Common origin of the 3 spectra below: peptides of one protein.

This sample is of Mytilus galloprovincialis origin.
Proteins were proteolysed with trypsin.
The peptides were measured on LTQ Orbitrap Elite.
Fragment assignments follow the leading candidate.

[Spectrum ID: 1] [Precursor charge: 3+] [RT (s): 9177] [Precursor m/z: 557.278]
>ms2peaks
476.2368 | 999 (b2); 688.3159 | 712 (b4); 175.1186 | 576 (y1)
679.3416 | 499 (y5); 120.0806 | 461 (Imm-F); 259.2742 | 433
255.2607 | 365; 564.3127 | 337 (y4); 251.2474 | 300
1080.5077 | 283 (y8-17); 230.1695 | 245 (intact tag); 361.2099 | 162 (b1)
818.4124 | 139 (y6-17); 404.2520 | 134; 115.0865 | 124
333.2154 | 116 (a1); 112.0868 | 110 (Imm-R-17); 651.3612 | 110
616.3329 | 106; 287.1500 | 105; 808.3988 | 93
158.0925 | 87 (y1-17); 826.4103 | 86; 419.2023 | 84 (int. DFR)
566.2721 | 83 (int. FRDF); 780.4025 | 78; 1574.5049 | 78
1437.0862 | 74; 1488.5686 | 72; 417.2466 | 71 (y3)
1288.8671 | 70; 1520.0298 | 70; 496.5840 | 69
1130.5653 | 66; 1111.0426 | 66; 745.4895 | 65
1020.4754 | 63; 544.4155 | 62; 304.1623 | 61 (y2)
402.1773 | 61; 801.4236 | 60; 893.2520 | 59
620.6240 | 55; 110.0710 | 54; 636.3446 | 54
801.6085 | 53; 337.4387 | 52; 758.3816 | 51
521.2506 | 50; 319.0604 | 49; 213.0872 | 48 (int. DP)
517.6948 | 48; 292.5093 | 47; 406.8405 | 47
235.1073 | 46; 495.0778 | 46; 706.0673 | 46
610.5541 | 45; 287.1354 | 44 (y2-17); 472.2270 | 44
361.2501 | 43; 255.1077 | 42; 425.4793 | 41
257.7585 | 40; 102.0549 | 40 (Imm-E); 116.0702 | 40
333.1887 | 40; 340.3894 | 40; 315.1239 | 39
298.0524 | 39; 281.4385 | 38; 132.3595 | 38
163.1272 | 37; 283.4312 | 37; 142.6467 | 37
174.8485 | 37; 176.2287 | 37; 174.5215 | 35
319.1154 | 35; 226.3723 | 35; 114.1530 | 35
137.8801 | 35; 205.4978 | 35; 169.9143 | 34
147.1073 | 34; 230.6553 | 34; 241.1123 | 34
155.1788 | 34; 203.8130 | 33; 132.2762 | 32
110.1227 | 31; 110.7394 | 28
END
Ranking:
1. [TMT6plex]-MDPDFRDFLER (secure, 99%)

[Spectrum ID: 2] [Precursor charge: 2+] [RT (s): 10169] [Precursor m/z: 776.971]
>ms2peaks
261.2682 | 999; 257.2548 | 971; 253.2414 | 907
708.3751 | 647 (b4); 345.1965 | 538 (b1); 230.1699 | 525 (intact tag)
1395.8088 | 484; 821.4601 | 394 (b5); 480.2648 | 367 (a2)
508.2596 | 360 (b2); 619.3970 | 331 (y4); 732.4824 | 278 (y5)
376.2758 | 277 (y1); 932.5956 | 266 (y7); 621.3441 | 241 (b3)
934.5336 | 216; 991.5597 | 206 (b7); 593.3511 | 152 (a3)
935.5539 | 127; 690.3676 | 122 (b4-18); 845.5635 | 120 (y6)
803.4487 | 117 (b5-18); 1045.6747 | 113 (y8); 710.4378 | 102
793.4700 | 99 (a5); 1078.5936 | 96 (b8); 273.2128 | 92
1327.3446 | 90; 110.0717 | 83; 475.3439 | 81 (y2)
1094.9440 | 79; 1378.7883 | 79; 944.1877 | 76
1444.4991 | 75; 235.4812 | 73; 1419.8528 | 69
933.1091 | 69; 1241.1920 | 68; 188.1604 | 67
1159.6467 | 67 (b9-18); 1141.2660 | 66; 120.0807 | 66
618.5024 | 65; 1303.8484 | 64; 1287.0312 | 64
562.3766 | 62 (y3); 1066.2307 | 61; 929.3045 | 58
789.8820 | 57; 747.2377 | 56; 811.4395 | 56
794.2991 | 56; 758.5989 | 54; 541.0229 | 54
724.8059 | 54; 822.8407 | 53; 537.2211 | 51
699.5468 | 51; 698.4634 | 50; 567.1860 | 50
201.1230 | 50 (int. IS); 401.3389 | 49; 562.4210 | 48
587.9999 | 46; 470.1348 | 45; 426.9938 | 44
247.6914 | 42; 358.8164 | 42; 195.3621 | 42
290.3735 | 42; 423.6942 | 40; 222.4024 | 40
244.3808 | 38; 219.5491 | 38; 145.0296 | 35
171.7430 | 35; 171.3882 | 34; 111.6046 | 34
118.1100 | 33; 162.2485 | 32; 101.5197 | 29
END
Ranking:
1. [TMT6plex]-DYISLLGSVK[TMT6plex] (secure, 99%)

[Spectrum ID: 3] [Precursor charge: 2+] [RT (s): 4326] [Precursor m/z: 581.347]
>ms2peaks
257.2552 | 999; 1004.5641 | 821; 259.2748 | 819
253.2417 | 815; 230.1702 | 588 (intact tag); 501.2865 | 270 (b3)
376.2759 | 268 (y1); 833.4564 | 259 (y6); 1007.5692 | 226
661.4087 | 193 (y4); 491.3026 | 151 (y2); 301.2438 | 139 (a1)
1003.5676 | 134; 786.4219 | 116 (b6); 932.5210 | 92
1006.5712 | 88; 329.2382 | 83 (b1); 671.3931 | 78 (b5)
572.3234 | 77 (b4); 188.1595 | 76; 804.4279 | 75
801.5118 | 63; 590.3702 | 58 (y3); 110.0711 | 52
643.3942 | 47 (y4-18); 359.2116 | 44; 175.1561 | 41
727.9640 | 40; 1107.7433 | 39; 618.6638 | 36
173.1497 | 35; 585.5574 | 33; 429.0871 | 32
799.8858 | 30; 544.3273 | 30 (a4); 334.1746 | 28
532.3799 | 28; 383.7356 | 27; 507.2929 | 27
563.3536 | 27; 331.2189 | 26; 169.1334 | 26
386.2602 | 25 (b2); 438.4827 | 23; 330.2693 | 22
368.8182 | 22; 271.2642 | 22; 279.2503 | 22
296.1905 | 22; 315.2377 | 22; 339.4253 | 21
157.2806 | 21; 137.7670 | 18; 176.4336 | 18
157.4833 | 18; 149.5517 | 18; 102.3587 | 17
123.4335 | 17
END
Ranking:
1. [TMT6plex]-VGDAVDK[TMT6plex] (secure, 99%)

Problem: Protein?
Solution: Sorting nexin-2 (MGAL_10B019760, A0A8B6DEG7).

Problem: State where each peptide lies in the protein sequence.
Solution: MDPDFRDFLER (260-270), VGDAVDK (295-301), DYISLLGSVK (402-411).

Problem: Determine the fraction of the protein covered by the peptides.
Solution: Residue count: 28 covered of 526 total (5%).